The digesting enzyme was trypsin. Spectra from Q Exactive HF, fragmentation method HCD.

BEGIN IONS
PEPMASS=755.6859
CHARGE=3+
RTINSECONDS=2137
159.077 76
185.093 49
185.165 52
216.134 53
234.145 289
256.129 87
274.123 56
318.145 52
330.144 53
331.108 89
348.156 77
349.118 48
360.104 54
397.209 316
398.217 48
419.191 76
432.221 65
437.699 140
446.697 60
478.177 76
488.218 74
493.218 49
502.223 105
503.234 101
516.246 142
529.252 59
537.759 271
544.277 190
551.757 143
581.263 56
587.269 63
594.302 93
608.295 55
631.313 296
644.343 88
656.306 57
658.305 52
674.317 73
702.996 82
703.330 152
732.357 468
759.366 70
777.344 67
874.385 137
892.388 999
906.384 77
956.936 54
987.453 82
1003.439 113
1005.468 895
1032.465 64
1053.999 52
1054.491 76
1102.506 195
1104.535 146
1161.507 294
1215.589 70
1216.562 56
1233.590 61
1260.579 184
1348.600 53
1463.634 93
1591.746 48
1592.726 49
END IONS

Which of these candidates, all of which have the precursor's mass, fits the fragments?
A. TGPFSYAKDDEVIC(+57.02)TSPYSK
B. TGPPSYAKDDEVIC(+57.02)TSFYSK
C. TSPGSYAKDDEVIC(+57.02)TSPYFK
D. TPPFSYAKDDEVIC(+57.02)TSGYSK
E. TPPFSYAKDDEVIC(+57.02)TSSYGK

TGPPSYAKDDEVIC(+57.02)TSFYSK, candidate B. Matching the b and y ions to the spectrum gives 6 for A, 23 for B, 0 for C, 3 for D and 1 for E.

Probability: 0.99
Annotated peaks:
mz,ion
892.388,y7
1005.468,y8
732.357,y6
397.209,y3
631.313,y5
1161.507,b11
234.145,y2
544.277,y4
1260.579,b12
703.330,y18³⁺ 13C
1104.535,y9
516.246,int(PPSYA)
437.699,y7-H2O²⁺
874.385,y7-H2O
503.234,y8²⁺
1463.634,y12
331.108,int(C(+57.02)TS-H2O)
644.343,int(PPSYAK)
256.129,b3
702.996,y18³⁺
987.453,y8-H2O
348.156,int(PSY)
1054.491,y18²⁺ 13C
419.191,int(PSYA)
159.077,b2
674.317,b7
1215.589,y10-H2O
1032.465,b10
1233.590,y10
446.697,y7²⁺
656.306,b7-H2O
274.123,int(IC(+57.02))
1216.562,y10-NH3
581.263,b11²⁺
608.295,y10-H2O²⁺
360.104,int(DDE)
956.936,y16²⁺
216.134,y2-H2O
330.144,int(PSY-H2O)
1348.600,y11
1053.999,y18²⁺
185.093,int(PS)
349.118,int(C(+57.02)TS)
1591.746,y13